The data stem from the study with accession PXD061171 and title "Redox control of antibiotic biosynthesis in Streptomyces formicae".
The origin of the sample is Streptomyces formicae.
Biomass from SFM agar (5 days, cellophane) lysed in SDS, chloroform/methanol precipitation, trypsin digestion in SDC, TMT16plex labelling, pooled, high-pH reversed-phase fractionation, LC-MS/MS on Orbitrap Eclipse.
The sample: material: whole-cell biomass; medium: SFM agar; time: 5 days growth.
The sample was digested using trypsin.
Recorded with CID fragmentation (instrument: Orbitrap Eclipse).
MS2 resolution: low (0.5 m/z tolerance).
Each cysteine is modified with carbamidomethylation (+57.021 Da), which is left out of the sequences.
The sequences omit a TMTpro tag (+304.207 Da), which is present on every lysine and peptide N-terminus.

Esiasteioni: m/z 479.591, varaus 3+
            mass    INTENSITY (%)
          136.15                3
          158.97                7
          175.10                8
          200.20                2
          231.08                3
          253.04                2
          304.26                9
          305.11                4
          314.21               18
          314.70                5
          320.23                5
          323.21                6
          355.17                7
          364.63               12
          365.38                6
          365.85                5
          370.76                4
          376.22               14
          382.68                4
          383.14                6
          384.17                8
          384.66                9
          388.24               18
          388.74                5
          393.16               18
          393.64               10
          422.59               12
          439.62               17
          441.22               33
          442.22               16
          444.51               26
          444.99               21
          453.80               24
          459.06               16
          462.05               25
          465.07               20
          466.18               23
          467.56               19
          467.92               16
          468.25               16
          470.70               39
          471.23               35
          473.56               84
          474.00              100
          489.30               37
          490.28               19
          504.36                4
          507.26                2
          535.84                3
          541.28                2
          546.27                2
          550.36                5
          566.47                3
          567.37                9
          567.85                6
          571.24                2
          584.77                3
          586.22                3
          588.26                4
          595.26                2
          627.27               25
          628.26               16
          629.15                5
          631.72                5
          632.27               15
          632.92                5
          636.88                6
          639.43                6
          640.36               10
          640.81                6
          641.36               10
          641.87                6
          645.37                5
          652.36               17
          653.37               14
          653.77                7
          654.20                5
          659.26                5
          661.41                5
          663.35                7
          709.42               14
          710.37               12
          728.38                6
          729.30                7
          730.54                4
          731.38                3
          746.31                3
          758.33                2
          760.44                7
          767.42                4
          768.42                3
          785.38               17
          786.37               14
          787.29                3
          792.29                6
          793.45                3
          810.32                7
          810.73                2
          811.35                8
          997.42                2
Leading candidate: ALYGTWHER, probability 99%
Chemical formula: C60[13C]7H98N16[15N]2O17 | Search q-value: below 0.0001 | Protein match: N-formylglutamate deformylase (KY5_7528c, A0A291QM05)
Interpreted peaks: 175.10 is y1 | 304.26 is y2 | 441.22 is y3 | 627.27 is y4 | 314.21 is y4^2 | 728.38 is y5 | 364.63 is y5^2 | 785.38 is y6 | 393.16 is y6^2 | 376.22 is b1 | 489.30 is b2 | 652.36 is b3 | 709.42 is b4 | 567.37 is b7^2 | 632.27 is b8^2 | 384.17 is y6-18^2 | 471.23 is b2-18 | 473.56 is precursor-18^3 | 136.15 is imm. Y | 158.97 is imm. W